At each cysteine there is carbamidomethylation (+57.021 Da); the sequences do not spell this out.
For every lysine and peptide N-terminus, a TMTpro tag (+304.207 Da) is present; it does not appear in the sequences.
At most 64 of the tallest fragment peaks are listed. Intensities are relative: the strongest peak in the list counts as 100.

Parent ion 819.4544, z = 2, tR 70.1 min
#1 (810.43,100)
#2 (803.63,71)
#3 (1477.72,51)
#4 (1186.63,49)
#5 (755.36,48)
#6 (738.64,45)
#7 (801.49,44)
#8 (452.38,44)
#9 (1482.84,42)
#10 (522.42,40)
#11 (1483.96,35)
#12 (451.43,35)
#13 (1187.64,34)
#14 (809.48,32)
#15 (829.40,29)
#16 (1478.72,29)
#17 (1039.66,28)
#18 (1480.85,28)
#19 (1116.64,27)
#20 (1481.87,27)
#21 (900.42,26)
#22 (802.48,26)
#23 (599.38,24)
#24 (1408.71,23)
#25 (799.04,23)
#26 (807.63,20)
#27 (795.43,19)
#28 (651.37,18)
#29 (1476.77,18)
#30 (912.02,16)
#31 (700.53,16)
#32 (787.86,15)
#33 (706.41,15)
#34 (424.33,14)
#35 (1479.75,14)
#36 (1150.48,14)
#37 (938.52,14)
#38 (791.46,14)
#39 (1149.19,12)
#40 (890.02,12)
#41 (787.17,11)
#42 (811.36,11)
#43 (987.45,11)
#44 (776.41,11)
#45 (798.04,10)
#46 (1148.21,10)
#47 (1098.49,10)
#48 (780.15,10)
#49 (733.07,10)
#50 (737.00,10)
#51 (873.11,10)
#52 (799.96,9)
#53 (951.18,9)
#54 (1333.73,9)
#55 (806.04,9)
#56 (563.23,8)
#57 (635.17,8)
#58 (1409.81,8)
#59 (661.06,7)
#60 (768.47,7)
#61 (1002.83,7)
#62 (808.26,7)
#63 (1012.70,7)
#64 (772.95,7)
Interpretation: FFTEASEAK
Estimated confidence: 99%
Next best: none in contention
Modifications: only the fixed ones | Bonds covered: 8 of 8 | Residues the ladder does not order: none
Interpreted peaks: 424.33 = a1 | 451.43 = y1 | 452.38 = b1 | 522.42 = y2 | 599.38 = b2 | 651.37 = y3 | 700.53 = b3 | 738.64 = y4 | 809.48 = y5 | 810.43 = p-H2O^2 | 829.40 = b4 | 900.42 = b5 | 938.52 = y6 | 987.45 = b6 | 1039.66 = y7 | 1098.49 = b7-H2O | 1116.64 = b7 | 1186.63 = y8

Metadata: Biological source: Homo sapiens. Urea lysis, reduction/alkylation, LysC/trypsin digestion, TMTpro 16-plex labelling, high-pH RP fractionation (24 proteome fractions; Fe-NTA then TiO2 phosphoenrichment), nanoLC C18 120 min on Orbitrap Fusion Lumos, SPS-MS3 for proteome, HCD MS2 for phosphoproteome. Sample details: material: cultured cells; health: pancreatic ductal adenocarcinoma (KRAS mutant); extract: total peptides (global proteome); multiplexed conditions: SCH772984 1 uM vs vehicle (DMSO), 1 h and 24 h; fraction: 8. Digestion: trypsin. MS/MS on Orbitrap Fusion Lumos, fragmentation by CID. Fragment masses are of low resolution, good to about 0.5 m/z.